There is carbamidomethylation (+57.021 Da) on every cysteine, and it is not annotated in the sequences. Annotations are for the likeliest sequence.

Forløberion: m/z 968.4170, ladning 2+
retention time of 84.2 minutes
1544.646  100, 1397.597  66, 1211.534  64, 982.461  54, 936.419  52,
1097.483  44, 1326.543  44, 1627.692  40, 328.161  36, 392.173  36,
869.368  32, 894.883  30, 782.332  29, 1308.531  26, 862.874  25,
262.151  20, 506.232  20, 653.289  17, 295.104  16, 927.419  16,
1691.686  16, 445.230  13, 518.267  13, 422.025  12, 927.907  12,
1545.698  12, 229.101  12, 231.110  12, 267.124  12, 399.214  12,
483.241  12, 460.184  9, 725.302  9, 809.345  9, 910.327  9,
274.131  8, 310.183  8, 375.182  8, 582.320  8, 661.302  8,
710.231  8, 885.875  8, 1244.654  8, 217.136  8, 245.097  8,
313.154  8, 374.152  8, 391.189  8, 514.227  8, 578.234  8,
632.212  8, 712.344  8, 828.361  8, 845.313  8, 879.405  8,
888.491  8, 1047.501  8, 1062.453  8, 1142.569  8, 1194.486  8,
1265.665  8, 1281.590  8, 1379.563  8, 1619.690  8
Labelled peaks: 262.151 is y2; 391.189 is y3; 653.289 is y5; 782.332 is y6; 869.368 is y7; 982.461 is y8; 1097.483 is y9; 1211.534 is y10; 1326.543 is y11; 1397.597 is y12; 1544.646 is y13; 1691.686 is y14; 894.883 is y15++; 725.302 is b6; 1194.486 is y10-NH3; 1308.531 is y11-H2O; 1379.563 is y12-H2O; 1627.692 is y14-CH4SO; 862.874 is y15-CH4SO++; 885.875 is y15-H2O++; 374.152 is b3-H2O; 661.302 is b6-CH4SO; 217.136 is a2; 245.097 is internal-PM(ox); 578.234 is internal-PM(ox)FAD
Possible peptides:
#1 FPM(ox)FADNDLSEFDESR - 99%
Mods: oxidation on M3 | Molecular formula: C84H118N20O31S | Theoretical neutral mass: 1934.7993 Da | Precursor error: +10.4 ppm | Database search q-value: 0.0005

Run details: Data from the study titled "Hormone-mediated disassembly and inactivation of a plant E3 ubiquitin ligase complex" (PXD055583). The material is from Arabidopsis thaliana. Cleaved with trypsin. Data acquired on TripleTOF 5600.